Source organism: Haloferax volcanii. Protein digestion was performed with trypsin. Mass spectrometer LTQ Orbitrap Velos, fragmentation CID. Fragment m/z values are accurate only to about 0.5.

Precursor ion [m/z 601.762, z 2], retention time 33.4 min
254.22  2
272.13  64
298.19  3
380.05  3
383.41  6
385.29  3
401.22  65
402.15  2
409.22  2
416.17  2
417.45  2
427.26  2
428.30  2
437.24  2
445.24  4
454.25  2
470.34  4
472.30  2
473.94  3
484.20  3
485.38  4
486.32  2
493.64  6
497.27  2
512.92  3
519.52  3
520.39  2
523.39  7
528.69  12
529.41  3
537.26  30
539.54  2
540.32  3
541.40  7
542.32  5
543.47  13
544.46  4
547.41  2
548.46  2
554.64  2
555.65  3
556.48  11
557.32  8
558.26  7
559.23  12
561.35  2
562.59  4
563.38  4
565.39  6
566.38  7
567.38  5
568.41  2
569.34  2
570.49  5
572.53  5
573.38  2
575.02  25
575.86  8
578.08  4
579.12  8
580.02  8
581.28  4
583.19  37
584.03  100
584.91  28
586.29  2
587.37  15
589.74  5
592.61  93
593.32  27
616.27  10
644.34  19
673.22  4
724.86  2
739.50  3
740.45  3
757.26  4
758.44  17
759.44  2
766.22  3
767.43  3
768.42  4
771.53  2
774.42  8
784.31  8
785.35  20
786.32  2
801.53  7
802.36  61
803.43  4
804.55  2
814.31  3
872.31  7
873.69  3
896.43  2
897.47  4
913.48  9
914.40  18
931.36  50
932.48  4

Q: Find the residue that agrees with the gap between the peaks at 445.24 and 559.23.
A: Subtraction gives 113.99, which matches the residue mass of asparagine (N) (114.04).

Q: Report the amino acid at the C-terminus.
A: Arginine, R.

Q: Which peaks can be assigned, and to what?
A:
  592.61 parent-H2O++
  401.22 y3
  272.13 y2
  802.36 b7
  931.36 b8
  537.26 y9++
  785.35 b7-NH3
  644.34 y5
  914.40 b8-NH3
  758.44 y6
  587.37 y4
  559.23 b5
  616.27 b6
  784.31 b7-H2O
  932.48 b8 iso1
  803.43 b7 iso1
  445.24 b4
  759.44 y6 iso1
  569.34 y4-H2O
  427.26 b4-H2O
  254.22 y2-H2O
  786.32 b7-NH3 iso1
  402.15 y3 iso1

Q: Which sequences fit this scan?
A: {"[+42.0106]-SSNNNGWEPR": 0.99}

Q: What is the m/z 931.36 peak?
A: Identity of m/z 931.36: b8 - the first 8 residues (SSNNNGWE), charge 1+.